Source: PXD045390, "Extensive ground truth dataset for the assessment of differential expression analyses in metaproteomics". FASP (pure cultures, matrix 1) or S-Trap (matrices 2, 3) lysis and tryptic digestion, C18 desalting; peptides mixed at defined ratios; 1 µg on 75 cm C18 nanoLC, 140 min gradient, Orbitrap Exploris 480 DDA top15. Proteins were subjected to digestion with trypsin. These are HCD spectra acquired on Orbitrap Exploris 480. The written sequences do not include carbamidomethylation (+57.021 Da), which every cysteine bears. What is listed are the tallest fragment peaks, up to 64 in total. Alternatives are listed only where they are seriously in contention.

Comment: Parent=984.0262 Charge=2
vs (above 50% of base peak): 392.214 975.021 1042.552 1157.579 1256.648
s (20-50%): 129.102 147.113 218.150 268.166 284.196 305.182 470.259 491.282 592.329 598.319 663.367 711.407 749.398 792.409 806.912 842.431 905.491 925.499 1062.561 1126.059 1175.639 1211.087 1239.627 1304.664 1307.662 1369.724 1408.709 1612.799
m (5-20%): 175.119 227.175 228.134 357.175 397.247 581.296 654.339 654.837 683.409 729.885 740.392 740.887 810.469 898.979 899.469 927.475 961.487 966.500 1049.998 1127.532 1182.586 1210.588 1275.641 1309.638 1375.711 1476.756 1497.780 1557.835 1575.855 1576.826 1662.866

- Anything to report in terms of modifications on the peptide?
  None to report.

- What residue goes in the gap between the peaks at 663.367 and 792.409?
  The spacing comes out at 129.042. That corresponds to glutamate (E), residue mass 129.043.

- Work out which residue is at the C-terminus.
  Residue: lysine (K).

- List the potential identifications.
  LGLADQLVDHIEATVSSAK
Posterior probability: 99%

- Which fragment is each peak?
  147.113,y1 +K
218.150,y2 +A
305.182,y3 +S
392.214,y4 +S
491.282,y5 +V
592.329,y6 +T
663.367,y7 +A
792.409,y8 +E
905.491,y9 +I
1042.552,y10 +H
1157.579,y11 +D
1256.648,y12 +V
1369.724,y13 +L
1497.780,y14 +Q
749.398,y14^2
806.912,y15^2 +D
842.431,y16^2 +A
898.979,y17^2 +L
927.475,y18^2 +G
284.196,b3 +LGL
470.259,b5 +AD
598.319,b6 +Q
711.407,b7 +L
810.469,b8 +V
925.499,b9 +D
1062.561,b10 +H
1175.639,b11 +I
1375.711,b13 +EA
1476.756,b14 +T
1662.866,b16 +VS
129.102,y1-18
1239.627,y12-17
740.392,y14-18^2
740.887,y14-17^2
581.296,b6-17
729.885,b14-18^2
1557.835,b15-18
683.409,a7
975.021,p-18^2
357.175,internal DQL